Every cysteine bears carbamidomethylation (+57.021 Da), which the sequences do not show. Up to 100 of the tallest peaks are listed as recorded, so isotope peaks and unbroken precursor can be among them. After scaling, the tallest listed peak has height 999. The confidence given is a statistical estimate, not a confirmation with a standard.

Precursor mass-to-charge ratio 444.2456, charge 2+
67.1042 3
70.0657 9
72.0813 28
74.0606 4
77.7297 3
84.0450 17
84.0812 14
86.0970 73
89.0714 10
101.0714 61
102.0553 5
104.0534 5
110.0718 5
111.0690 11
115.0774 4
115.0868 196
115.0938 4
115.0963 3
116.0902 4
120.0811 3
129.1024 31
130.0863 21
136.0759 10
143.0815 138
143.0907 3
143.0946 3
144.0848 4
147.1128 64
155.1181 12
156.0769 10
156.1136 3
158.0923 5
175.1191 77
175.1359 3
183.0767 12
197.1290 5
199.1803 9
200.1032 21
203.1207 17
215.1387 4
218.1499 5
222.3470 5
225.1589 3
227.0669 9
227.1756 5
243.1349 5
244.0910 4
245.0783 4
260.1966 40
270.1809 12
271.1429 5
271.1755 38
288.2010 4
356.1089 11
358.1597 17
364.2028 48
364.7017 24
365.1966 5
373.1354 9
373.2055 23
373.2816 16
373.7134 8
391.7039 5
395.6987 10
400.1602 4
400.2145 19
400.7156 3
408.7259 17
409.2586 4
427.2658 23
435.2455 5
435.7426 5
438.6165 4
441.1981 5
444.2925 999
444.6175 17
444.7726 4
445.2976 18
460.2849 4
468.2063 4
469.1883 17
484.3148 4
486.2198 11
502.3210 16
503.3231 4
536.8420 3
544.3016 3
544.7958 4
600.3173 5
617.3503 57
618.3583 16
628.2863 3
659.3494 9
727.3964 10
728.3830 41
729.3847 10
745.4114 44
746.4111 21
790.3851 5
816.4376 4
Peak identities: {"147.1128": "y1", "260.1966": "y2", "373.2816": "y3", "502.3210": "y4", "617.3503": "y5", "745.4114": "y6", "373.2055": "y6^2+", "816.4376": "y7", "408.7259": "y7^2+", "143.0815": "b2", "271.1429": "b3", "628.2863": "b6", "129.1024": "y1-18", "130.0863": "y1-17", "484.3148": "y4-18", "600.3173": "y5-17", "727.3964": "y6-18", "728.3830": "y6-17", "364.2028": "y6-18^2+", "400.2145": "y7-17^2+", "115.0868": "a2", "435.2455": "p-18^2+", "199.1803": "internal-LL-28", "200.1032": "internal-AQ", "215.1387": "internal-EL-28", "227.0669": "internal-DE-18", "227.1756": "internal-LL", "243.1349": "internal-EL", "244.0910": "internal-QD", "245.0783": "internal-DE", "358.1597": "internal-DEL", "373.1354": "internal-QDE", "486.2198": "internal-QDEL", "84.0450": "imm E-18", "84.0812": "imm K-17", "86.0970": "imm L/I", "101.0714": "imm Q", "102.0553": "imm E", "116.0902": "a2 isotope", "144.0848": "b2 isotope", "364.7017": "y6-18^2+ isotope", "400.7156": "y7-17^2+ isotope", "503.3231": "y4 isotope", "618.3583": "y5 isotope", "729.3847": "y6-17 isotope", "746.4111": "y6 isotope"}
Call: AAQDELLK (0.90); AAQDELIK (0.05)
Calculated mass: 886.4760 Da; Precursor error: +0.7 ppm; Bond coverage: 7 of 7; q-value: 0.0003; Residues whose order the peaks leave open: none

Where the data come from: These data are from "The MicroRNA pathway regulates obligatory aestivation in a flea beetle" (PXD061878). Taxonomy: Psylliodes chrysocephalus. Sample details: material: whole body, adult females (pool of 4). Cleaved with trypsin. Precursors were fragmented using HCD; instrument: Q Exactive.